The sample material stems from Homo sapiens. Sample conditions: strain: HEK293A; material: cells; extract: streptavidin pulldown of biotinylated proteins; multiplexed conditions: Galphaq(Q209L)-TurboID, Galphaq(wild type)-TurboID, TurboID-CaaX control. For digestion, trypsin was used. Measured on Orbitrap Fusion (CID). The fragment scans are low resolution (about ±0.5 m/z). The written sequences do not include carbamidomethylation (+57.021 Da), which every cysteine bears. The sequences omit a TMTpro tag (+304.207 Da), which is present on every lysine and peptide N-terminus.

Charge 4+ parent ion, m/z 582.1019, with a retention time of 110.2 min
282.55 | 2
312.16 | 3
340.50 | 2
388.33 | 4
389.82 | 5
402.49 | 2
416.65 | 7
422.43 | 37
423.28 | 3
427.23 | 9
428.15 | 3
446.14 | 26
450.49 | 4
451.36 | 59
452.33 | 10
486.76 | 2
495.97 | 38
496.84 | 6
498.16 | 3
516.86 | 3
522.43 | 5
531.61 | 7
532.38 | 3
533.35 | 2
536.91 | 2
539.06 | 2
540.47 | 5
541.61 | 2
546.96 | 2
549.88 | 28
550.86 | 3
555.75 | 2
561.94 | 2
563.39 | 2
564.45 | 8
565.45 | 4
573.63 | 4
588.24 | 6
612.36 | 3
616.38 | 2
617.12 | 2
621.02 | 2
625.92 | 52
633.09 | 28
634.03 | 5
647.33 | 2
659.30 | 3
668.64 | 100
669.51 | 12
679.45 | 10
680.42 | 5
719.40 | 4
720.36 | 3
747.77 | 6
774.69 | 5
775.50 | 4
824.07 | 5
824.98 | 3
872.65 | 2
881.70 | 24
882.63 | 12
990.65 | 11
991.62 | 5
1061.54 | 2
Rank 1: VEGEIKAPDVDIK - 0.99
PTMs: only the fixed ones; Elemental formula: C86[13C]21H180N18[15N]6O31; Precursor error: +0.5 ppm; Bond coverage: 8 of 12; Protein: Neuroblast differentiation-associated protein AHNAK (AHNAK, Q09666); Species: Homo sapiens; Precursor neutral mass: 2324.378 Da; Order not fixed by the main ion series: V1-E4, P8-D9
Explained peaks: {"451.36": "y1", "452.33": "y1 isotope", "495.97": "y6++", "531.61": "y7++", "564.45": "y2", "633.09": "b6++", "668.64": "b7++", "679.45": "y3", "680.42": "y3 isotope", "719.40": "b4", "747.77": "y8++", "774.69": "b9++", "824.07": "b10++", "881.70": "b11++", "990.65": "y6", "991.62": "y6 isotope"}